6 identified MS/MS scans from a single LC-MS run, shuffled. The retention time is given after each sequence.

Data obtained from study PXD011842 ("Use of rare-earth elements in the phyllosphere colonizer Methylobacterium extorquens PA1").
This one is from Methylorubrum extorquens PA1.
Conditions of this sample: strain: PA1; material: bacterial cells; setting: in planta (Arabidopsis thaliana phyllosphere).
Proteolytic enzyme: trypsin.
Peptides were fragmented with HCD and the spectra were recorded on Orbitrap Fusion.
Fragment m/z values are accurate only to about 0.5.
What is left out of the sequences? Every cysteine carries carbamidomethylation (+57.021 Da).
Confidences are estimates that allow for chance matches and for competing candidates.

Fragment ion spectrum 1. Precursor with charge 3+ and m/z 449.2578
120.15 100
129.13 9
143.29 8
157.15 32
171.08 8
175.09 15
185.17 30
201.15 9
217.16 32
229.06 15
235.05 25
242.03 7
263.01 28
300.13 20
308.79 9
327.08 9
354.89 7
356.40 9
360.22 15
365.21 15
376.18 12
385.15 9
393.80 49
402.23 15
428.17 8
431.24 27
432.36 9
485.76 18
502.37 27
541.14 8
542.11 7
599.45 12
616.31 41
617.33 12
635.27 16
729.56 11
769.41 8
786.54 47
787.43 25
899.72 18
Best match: FDLALGLNAAGKR
Estimated confidence: secure, 99%
Assigned peaks:
  120.15 F immonium
  393.80 y8^2
  786.54 y8
  616.31 y6
  157.15 y1-H2O
  263.01 b2 or y8^3
  502.37 y5
  431.24 y4
  235.05 a2
  787.43 y8 isotope
  485.76 y10^2
  360.22 y3
  365.21 y7^2
  175.09 y1
  376.18 b3
  729.56 y7
  308.79 y6^2
  432.36 y4 isotope
  769.41 y8-NH3
Elution time: 59.0 minutes

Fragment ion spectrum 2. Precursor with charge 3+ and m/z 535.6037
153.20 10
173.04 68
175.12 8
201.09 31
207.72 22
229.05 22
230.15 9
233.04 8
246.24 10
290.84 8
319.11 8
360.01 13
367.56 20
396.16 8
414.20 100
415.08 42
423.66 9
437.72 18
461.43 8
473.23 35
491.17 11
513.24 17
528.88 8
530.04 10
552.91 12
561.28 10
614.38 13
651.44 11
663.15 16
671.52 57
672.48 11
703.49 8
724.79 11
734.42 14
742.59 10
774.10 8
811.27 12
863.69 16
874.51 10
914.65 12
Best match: SLPMMMTAAGTVPAAR
Estimated confidence: secure, 99%
Assigned peaks:
  414.20 y4
  173.04 a2
  671.52 y7
  201.09 b2
  207.72 y4^2
  513.24 y5
  614.38 y6
  914.65 y10
  672.48 y7 isotope
  742.59 y8
  246.24 y2
  530.04 precursor-H2O^3
  175.12 y1
Elution time: 67.5 minutes

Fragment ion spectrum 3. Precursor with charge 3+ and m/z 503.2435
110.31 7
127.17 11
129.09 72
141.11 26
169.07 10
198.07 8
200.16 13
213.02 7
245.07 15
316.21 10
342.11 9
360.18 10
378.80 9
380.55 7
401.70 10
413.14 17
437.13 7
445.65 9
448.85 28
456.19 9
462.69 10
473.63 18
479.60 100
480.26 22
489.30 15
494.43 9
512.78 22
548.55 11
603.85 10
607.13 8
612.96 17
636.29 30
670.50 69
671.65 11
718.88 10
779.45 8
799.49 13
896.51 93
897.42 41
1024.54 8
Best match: APDEAKPYFENAR
Estimated confidence: secure, 99%
Assigned peaks:
  479.60 y12^3
  896.51 y7
  670.50 y11^2
  897.42 y7 isotope
  636.29 y5
  448.85 y7^2
  141.11 a2
  512.78 y8^2
  413.14 b4
  612.96 y10^2
  489.30 y4
  245.07 y4^2
  799.49 y6
  548.55 y9^2
  169.07 b2
  360.18 y3
  603.85 y10-H2O^2
  718.88 y12^2
  342.11 y3-H2O or y8^3
  456.19 a5
  1024.54 y8
  437.13 b8^2
Elution time: 30.8 minutes

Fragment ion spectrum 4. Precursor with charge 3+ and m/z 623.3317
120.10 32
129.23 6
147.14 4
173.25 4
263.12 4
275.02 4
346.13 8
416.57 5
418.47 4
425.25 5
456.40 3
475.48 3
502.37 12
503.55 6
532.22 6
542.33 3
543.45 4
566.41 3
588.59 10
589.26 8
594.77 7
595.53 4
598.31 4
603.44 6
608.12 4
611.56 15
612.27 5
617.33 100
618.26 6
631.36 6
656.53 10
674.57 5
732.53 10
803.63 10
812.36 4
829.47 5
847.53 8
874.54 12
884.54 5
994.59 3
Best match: SLKVDLFAFDTEGVAQK
Estimated confidence: secure, 99%
Assigned peaks:
  617.33 precursor-H2O^3
  120.10 F immonium
  502.37 y5
  874.54 b8
  588.59 y16-H2O^3
  732.53 y7
  656.53 b6
  803.63 b7
  847.53 y8
  346.13 y3
  631.36 y6
  129.23 y1-H2O
  829.47 y8-H2O
  147.14 y1
  173.25 a2
  543.45 b5
  994.59 y9
Elution time: 74.8 minutes

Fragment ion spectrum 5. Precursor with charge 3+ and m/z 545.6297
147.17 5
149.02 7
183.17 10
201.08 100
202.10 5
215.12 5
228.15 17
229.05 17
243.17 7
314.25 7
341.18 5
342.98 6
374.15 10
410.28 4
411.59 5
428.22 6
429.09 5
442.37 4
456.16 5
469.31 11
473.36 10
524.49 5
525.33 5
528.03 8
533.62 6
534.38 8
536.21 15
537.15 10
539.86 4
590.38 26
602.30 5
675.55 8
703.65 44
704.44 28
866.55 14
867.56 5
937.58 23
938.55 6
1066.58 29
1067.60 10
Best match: DLGGLIEAYTEVAKR
Estimated confidence: secure, 99%
Assigned peaks:
  201.08 a2
  703.65 y6 or y13^2
  1066.58 y9
  590.38 y10^2
  937.58 y8
  229.05 b2
  866.55 y7
  469.31 y8^2
  473.36 y4
  1067.60 y9 isotope
  374.15 y3
  675.55 y12^2
  938.55 y8 isotope
  456.16 b5
  602.30 y5
  867.56 y7 isotope
  539.86 precursor-H2O^3
Elution time: 86.2 minutes

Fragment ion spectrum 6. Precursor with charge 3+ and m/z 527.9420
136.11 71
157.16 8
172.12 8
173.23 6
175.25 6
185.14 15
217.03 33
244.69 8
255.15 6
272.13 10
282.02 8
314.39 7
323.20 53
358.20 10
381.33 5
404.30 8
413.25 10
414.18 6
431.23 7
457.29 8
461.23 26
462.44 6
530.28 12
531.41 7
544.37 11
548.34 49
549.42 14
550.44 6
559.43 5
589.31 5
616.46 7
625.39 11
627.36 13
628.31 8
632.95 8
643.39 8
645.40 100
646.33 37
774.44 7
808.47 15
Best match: MILVSVMYPSGAGTR
Estimated confidence: secure, 99%
Assigned peaks:
  645.40 y7
  136.11 Y immonium
  323.20 y7^2
  548.34 y6
  646.33 y7 isotope
  461.23 y5
  808.47 y8
  549.42 y6 isotope
  627.36 y7-H2O
  530.28 y6-H2O
  625.39 b12^2 or b6-H2O
  544.37 b5
  358.20 b3
  643.39 b6
  404.30 y4
  157.16 y1-H2O
  457.29 b4
  314.39 y7-H2O^2
  774.44 b7
  616.46 b12-H2O^2
  175.25 y1
Elution time: 74.4 minutes